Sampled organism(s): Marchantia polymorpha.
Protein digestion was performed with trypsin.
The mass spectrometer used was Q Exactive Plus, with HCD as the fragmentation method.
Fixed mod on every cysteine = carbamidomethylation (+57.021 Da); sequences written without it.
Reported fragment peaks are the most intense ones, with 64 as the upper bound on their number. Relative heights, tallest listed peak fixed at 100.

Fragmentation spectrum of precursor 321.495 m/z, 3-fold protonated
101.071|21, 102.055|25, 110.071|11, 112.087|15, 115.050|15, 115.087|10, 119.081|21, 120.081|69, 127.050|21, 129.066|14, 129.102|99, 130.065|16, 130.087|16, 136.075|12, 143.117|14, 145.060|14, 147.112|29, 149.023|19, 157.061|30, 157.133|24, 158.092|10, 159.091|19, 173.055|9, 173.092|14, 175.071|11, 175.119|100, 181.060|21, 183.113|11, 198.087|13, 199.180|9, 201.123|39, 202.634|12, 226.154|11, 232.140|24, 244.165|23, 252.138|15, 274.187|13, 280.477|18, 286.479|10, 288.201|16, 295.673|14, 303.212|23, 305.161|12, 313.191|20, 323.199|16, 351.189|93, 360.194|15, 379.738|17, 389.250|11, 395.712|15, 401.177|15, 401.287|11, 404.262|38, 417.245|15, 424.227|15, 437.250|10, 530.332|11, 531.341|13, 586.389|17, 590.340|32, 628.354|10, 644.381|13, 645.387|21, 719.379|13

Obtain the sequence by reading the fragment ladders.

Precursor: m/z 321.495; charge: 3+; neutral mass: 961.463 Da.

y fragments, read from the C-terminus, starting with one water and one proton (19.018):
y1 175.119: +156.101 = R
y2 303.212: +128.093 = K
y3 404.262: +101.050 = T
y4 590.340: +186.078 = W
y5 719.379: +129.039 = E
From the final y ion to the whole peptide (MH+): 243.09 = possibly D + Q, or E + N, or G + W (order not shown)

Sequence with mass gaps: [243.09]EWTKR.

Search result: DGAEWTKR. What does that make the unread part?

243.09: DGA, 243.086 by calculation
Total: 961.462 Da calculated, 961.463 Da from the precursor.

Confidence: 0.99
Peak labels: 102.055 immonium E | 112.087 immonium R-NH3 | 145.060 a(2) | 158.092 y(1)-NH3 | 159.091 immonium W | 173.055 b(2) | 175.119 y(1) | 202.634 y(3)++ | 295.673 y(4)++ | 303.212 y(2) | 351.189 y(5)-H2O++ | 360.194 y(5)++ | 395.712 y(6)++ | 404.262 y(3) | 424.227 y(7)++ | 590.340 y(4) | 719.379 y(5)